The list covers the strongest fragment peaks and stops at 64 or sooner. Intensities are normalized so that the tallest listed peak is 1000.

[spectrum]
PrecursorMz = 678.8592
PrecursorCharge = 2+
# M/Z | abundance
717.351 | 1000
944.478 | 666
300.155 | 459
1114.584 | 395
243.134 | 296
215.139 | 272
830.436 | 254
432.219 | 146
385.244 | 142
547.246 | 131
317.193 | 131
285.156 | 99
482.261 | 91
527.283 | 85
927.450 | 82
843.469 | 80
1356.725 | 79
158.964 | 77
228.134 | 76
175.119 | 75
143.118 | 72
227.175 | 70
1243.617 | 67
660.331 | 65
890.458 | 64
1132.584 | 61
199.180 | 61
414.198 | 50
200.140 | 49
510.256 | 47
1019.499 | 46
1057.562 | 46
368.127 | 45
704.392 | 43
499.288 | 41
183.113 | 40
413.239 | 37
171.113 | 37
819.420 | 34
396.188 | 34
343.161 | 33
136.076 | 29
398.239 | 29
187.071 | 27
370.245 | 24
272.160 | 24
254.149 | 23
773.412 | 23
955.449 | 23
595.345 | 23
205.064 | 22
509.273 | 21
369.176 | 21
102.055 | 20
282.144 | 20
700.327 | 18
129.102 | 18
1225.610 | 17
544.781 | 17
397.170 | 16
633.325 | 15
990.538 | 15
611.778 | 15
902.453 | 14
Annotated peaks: [(175.119, "y1 +R"), (317.193, "y3 +AA"), (432.219, "y4 +D"), (547.246, "y5 +D"), (660.331, "y6 +I"), (717.351, "y7 +G"), (830.436, "y8 +I"), (944.478, "y9 +N"), (1057.562, "y10 +I"), (1114.584, "y11 +G"), (1243.617, "y12 +E"), (243.134, "b2 +IE"), (300.155, "b3 +G"), (413.239, "b4 +I"), (527.283, "b5 +N"), (700.327, "y7-NH3"), (927.450, "y9-NH3"), (1225.610, "y12-H2O"), (282.144, "b3-H2O"), (509.273, "b5-H2O"), (510.256, "b5-NH3"), (215.139, "a2"), (272.160, "a3"), (385.244, "a4"), (499.288, "a5"), (143.118, "GI-CO internal"), (171.113, "GI internal"), (187.071, "EG internal"), (200.140, "IN-CO internal"), (228.134, "IN internal"), (285.156, "GIN internal"), (398.239, "GINI internal"), (414.198, "EGIN internal"), (102.055, "E immonium")]
Match: IEGINIGIDDAAR, probability 99%
Mods: none
Molecular formula: C57H97N17O21
Calculated monoisotopic mass: 1355.7045 Da
Intensity explained: 81%
Organism: Candidatus Nitrosocaldus
Measured neutral mass: 1355.704 Da
Residues the ladder does not order: none

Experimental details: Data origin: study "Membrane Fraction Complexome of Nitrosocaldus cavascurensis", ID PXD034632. The biological material was derived from Candidatus Nitrosocaldus cavascurensis. Digestion was done with trypsin. The experiment used Q Exactive HF as its mass spectrometer. The peak lists were processed by MaxQuant, which moves fragments of known charge to their 1+ m/z.